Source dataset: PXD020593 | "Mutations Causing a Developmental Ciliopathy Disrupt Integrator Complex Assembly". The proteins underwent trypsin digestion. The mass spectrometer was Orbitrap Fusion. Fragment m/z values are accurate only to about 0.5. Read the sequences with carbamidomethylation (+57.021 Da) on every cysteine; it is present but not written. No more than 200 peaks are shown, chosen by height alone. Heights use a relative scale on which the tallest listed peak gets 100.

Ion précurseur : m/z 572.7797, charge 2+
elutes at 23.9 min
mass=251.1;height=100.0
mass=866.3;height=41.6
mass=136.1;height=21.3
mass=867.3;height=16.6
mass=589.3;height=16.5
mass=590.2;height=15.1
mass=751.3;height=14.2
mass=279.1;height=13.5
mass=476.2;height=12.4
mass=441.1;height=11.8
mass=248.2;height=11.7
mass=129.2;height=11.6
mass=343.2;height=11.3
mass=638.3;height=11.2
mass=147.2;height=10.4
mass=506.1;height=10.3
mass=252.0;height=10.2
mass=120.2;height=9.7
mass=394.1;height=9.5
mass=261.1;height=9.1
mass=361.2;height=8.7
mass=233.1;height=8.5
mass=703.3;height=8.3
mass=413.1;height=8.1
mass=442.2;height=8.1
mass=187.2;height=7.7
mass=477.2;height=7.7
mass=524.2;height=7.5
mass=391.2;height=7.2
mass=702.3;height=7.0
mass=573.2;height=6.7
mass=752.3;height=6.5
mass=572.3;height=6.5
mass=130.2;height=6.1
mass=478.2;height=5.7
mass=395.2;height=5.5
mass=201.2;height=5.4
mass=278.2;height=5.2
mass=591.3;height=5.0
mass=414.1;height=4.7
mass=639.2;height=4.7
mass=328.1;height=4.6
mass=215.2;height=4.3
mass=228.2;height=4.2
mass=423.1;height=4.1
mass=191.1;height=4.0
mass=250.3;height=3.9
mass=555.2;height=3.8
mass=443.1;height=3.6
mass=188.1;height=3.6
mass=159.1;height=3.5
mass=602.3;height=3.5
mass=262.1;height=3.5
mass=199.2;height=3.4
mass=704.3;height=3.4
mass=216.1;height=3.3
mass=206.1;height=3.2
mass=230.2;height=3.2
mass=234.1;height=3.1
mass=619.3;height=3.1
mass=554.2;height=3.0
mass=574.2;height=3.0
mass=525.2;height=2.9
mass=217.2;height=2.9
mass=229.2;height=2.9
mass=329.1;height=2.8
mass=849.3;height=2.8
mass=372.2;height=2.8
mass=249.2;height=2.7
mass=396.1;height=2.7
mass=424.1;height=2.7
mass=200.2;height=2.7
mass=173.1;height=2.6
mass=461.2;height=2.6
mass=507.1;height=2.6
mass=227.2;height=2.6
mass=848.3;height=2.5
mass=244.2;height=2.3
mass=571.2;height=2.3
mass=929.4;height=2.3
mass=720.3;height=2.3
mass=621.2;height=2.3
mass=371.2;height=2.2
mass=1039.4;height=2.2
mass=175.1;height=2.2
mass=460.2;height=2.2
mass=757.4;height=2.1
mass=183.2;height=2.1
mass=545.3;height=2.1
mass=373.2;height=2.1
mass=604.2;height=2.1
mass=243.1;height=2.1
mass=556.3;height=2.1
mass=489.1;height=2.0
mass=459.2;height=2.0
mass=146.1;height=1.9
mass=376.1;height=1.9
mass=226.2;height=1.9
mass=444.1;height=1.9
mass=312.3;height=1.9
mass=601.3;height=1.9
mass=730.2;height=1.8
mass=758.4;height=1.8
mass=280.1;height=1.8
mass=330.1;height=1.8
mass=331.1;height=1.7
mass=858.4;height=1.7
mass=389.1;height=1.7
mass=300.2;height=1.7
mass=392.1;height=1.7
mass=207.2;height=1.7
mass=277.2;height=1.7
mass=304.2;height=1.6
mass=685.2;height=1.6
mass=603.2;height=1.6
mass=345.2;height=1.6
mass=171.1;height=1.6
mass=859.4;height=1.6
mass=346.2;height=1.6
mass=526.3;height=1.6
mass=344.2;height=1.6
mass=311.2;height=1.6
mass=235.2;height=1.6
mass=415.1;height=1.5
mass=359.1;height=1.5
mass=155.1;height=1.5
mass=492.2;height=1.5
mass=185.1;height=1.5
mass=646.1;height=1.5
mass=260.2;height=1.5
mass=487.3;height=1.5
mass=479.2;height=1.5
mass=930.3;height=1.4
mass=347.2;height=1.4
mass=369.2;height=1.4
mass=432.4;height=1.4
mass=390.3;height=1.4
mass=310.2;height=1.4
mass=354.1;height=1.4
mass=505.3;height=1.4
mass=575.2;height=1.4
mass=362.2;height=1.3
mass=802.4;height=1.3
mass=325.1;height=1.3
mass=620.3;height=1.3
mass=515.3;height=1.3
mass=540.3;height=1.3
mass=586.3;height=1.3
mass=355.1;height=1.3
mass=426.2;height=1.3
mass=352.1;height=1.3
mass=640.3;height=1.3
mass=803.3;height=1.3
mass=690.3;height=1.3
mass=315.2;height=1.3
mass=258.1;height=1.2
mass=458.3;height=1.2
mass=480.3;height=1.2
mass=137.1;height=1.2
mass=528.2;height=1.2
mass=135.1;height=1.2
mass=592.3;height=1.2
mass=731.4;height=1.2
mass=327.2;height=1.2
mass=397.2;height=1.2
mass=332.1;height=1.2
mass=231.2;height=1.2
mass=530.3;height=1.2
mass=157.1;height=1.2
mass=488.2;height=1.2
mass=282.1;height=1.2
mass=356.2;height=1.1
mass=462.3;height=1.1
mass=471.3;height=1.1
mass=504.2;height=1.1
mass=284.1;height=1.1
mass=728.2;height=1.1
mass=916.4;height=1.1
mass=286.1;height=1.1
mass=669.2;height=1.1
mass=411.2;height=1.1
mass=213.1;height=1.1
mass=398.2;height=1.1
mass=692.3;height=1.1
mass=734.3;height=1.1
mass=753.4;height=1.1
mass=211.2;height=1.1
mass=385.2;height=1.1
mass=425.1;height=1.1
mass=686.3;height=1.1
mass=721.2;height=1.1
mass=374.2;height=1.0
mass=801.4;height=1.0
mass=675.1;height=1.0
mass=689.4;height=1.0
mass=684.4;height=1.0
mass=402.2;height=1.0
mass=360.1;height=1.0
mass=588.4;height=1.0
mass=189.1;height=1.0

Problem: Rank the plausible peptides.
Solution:
#1 DYDLNYLTK (0.99)

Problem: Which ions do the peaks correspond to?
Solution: 129.2: y1-H2O | 136.1: immonium Y | 147.2: y1 | 230.2: y2-H2O | 248.2: y2 | 251.1: a2 | 261.1: b2-H2O | 279.1: b2 | 343.2: y3-H2O | 361.2: y3 | 362.2: y3 13C | 394.1: b3 | 489.1: b4-H2O | 524.2: y4 | 525.2: y4 13C | 604.2: b5-NH3 | 638.3: y5 | 639.2: y5 13C | 751.3: y6 | 752.3: y6 13C | 866.3: y7 | 867.3: y7 13C

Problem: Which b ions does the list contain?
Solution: b2 and b3.